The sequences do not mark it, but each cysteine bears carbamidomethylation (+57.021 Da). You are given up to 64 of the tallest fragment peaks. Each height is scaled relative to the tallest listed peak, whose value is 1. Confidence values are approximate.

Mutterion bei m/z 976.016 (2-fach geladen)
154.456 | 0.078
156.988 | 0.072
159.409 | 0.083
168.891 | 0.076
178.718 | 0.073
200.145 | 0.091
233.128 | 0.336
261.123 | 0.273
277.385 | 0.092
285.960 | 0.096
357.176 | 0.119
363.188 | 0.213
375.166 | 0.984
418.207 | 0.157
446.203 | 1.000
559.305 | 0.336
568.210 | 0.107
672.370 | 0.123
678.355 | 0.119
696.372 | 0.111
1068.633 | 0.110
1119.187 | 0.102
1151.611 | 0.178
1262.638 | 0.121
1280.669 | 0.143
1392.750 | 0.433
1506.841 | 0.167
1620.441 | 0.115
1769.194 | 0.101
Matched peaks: 363.188 (y3 +TDK), 559.305 (y5 +PV), 696.372 (y6 +H), 1151.611 (y10), 261.123 (b2 +(+26.02)-SF), 375.166 (b3 +N), 446.203 (b4 +A), 672.370 (b6 +IL), 678.355 (y6-H2O), 1262.638 (y11-NH3), 233.128 (a2), 418.207 (a4), 357.176 (int. LQD)
Sequences that fit: {"(+26.02)-SFNAILQDIQVHPVTDK": "85%"}
Modifications: an acetaldehyde adduct on the N-terminus
Matched intensity: 68%
Bonds covered: 8 of 16
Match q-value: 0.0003
Protein: Large ribosomal subunit protein bL25 (rplY, A5FKV4)
Location: 69-85
Residues the ladder does not order: S1-F2, D8-V11, P13-V14, T15-K17

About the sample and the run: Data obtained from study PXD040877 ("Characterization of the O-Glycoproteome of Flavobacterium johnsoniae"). The sample under study is from Flavobacterium johnsoniae UW101. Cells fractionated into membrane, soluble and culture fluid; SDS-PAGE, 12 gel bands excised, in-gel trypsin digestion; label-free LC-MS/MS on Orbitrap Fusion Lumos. Conditions of this sample: strain: UW101; extract: SDS-PAGE gel bands, trypsin digest. Proteolysis: trypsin. Instrument used: Orbitrap Fusion Lumos.